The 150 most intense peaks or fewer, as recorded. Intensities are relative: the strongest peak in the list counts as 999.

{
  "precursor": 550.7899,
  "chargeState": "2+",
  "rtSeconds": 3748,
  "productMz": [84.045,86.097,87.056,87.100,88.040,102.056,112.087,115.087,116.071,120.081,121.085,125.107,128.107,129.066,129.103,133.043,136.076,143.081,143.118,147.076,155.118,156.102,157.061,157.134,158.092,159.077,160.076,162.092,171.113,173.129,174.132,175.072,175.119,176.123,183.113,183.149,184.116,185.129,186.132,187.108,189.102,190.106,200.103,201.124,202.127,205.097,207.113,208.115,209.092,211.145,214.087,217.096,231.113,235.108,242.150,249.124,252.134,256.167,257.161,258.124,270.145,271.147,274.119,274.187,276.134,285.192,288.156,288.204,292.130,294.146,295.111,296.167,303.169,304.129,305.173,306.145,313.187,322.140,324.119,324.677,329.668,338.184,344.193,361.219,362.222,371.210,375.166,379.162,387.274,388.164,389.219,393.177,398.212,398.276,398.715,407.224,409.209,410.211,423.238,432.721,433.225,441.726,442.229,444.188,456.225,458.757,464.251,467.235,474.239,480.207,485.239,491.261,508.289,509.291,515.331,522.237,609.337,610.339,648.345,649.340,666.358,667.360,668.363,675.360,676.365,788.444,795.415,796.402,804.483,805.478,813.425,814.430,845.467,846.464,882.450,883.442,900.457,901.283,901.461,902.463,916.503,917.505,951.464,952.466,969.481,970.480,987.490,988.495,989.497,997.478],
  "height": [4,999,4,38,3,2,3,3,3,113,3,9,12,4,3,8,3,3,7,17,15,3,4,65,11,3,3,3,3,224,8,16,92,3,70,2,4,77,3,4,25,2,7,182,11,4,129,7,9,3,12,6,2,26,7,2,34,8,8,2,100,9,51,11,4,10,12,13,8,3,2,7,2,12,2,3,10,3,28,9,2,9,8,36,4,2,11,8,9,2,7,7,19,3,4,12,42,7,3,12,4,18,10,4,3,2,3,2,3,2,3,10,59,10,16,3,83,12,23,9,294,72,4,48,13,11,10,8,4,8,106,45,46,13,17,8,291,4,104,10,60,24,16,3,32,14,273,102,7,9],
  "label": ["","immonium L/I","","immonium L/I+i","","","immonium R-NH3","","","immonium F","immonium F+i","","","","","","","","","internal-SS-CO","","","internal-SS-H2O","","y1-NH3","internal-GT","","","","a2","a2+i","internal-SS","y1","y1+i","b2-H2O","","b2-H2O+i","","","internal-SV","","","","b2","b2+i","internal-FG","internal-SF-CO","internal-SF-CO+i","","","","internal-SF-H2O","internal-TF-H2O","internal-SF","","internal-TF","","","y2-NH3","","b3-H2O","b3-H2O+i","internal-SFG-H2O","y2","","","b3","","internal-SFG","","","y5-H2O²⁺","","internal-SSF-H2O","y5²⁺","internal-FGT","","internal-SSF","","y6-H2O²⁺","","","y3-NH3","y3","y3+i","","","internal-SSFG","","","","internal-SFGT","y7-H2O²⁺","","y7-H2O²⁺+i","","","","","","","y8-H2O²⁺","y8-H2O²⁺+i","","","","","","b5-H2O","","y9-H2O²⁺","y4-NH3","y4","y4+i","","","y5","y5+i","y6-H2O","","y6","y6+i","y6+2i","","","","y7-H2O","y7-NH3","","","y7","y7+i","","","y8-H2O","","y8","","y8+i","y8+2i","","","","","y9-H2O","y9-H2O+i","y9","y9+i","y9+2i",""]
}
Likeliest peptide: ISSFGTFSVR
ID confidence: 99%
Modified residues: none
Chemical formula: C50H77N13O15
Cleavages seen: 9 of 9
Protein match: Integration host factor subunit alpha (ihfA, A1B366)
Residues: 49-58
Organism: Paracoccus denitrificans

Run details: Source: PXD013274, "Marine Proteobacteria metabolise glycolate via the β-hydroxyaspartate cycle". Species of origin: Paracoccus denitrificans PD1222. Recorded for this sample: strain: PD1222; material: cells; time: mid-exponential phase; extract: SDS lysate, tryptic peptides (SP3). For digestion, trypsin was used. MS used: Q Exactive.